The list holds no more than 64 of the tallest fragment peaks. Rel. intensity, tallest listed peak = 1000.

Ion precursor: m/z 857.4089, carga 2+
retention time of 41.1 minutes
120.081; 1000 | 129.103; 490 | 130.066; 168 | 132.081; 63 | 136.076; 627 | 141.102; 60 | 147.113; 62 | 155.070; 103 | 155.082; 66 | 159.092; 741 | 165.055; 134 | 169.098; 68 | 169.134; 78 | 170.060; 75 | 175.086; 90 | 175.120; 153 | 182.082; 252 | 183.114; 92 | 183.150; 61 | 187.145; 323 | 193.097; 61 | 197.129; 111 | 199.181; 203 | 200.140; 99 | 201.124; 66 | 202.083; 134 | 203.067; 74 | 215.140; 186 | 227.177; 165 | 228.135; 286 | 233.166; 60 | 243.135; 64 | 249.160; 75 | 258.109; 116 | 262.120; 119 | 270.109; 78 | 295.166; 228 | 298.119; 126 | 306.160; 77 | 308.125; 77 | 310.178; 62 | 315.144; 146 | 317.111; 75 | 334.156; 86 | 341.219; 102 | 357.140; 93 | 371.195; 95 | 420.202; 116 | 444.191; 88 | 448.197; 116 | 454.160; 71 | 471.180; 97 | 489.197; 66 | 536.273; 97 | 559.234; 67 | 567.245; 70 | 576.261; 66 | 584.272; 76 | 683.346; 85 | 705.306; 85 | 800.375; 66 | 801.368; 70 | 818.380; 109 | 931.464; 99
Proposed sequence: GGFWQELLNSDATLY - 0.99
Modifications: none
Formula: C79H112N18O25
Calculated monoisotopic mass: 1712.8046 Da
Cleavages seen: 8 of 14
Neutral mass: 1712.803 Da
Peptide ends: one end was not made by the enzyme
Identified fragments:
- y1, 182.082
- y2, 295.166
- b3, 262.120
- b4, 448.197
- b5, 576.261
- b6, 705.306
- b7, 818.380
- b8, 931.464
- b5-NH3, 559.234
- b7-H2O, 800.375
- b7-NH3, 801.368
- a4, 420.202
- int NSD, 317.111
- int LLN, 341.219
- int QEL, 371.195
- int WQE, 444.191
- imm(F), 120.081
- imm(Y), 136.076
- imm(W), 159.092

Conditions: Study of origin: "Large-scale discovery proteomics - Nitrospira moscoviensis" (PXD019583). This one is from Nitrospira moscoviensis. The sample: strain: M-1; genome: NZ_CP011801.1; material: cells; medium: NOB mineral salts medium with nitrite; setting: membrane bioreactor, steady state; extract: membrane protein fraction (DDM solubilised). Digest: trypsin. These spectra were measured on Q Exactive.